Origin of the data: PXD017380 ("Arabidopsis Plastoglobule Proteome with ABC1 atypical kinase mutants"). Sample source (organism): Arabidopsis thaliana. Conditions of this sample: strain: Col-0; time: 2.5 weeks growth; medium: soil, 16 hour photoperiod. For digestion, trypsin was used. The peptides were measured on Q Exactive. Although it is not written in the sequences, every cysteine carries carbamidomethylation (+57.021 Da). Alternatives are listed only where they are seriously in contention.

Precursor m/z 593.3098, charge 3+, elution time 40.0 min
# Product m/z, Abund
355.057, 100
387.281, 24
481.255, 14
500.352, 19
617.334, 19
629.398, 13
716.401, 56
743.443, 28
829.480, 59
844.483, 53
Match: SFATNLDNATNELVIR
Estimated confidence: 90%
PTMs: none; Molecular formula: C76H124N22O27; Calculated monoisotopic mass: 1776.9006 Da; Precursor error: +3.9 ppm; Matched intensity: 29%; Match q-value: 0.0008; Measured neutral mass: 1776.908 Da; Order taken from the database: S1-A9, L13-R16
Peaks accounted for:
y4	500.352
y5	629.398
y6	743.443
y7	844.483